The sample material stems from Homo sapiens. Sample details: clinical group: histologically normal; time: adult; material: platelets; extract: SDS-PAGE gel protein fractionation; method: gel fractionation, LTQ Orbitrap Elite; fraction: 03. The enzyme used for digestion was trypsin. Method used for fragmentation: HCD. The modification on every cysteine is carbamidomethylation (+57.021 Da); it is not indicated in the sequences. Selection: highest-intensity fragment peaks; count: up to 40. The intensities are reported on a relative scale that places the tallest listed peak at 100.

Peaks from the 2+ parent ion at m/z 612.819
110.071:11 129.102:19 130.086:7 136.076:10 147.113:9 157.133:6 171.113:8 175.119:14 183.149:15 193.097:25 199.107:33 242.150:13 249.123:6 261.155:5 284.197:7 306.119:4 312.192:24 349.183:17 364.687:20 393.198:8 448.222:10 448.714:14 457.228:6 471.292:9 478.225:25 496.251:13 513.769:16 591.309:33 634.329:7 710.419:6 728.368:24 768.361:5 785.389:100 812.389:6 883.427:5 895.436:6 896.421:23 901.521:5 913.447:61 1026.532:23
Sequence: [+42.0106]-GVLQGHLESSR - 99%
Molecular formula: C51H85N17O18; Calculated monoisotopic mass: 1223.6258 Da; Intensity explained: 77%; Backbone bonds with an ion: 8 of 10; Source protein: Platelet glycoprotein Ib alpha chain (GP1BA, P07359); Order not shown by the fragments: G1-V2
What each peak is: 110.071 -> Imm-H | 171.113 -> a_2+ | 175.119 -> y_1+ | 199.107 -> b_2+ | 242.150 -> LQ internal | 284.197 -> a_3+ | 312.192 -> b_3+ | 349.183 -> y_3+ | 364.687 -> y_6++ | 393.198 -> y_7++ | 448.222 -> y_8-H2O++ | 448.714 -> y_8-NH3++ | 457.228 -> y_8++ | 478.225 -> y_4+ | 513.769 -> y_9++ | 591.309 -> y_5+ | 634.329 -> b_6+ | 728.368 -> y_6+ | 768.361 -> y_7-NH3+ | 785.389 -> y_7+ | 895.436 -> y_8-H2O+ | 896.421 -> y_8-NH3+ | 913.447 -> y_8+ | 1026.532 -> y_9+